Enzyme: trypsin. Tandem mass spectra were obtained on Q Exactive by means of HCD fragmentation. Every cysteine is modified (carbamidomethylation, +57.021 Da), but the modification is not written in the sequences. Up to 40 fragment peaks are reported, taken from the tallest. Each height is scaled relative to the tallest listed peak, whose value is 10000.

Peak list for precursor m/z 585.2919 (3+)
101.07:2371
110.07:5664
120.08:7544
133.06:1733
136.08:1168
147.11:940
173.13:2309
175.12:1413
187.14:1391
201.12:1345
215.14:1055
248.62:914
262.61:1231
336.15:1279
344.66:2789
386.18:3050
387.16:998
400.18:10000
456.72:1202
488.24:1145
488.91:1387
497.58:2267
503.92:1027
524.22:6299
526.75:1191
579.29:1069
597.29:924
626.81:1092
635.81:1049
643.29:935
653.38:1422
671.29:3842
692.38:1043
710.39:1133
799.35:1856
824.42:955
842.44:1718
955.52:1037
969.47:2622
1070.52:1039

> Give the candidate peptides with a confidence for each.
#1 DRDHFQLGTLSHTLN [0.99]

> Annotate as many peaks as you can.
* 400.18 = b6(2+)
* 120.08 = imm F
* 524.22 = b4
* 110.07 = imm H
* 671.29 = b5
* 101.07 = imm Q
* 173.13 = LS-28 internal
* 799.35 = b6
* 133.06 = y1
* 842.44 = y8
* 187.14 = TL-28 internal
* 201.12 = LS internal
* 336.15 = b5(2+)
* 262.61 = b4(2+)
* 456.72 = b7(2+)
* 526.75 = b9-18(2+)
* 626.81 = b11-18(2+)
* 579.29 = parent-18(3+)
* 215.14 = TL internal
* 635.81 = b11(2+)
* 955.52 = y9
* 387.16 = b3
* 824.42 = y8-18
* 643.29 = a5

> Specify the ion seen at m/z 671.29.
The peak at m/z 671.29 is b5: the first 5 residues (DRDHF), charge 1+.

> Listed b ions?
b3, b4, b5, b6, b7 and b11.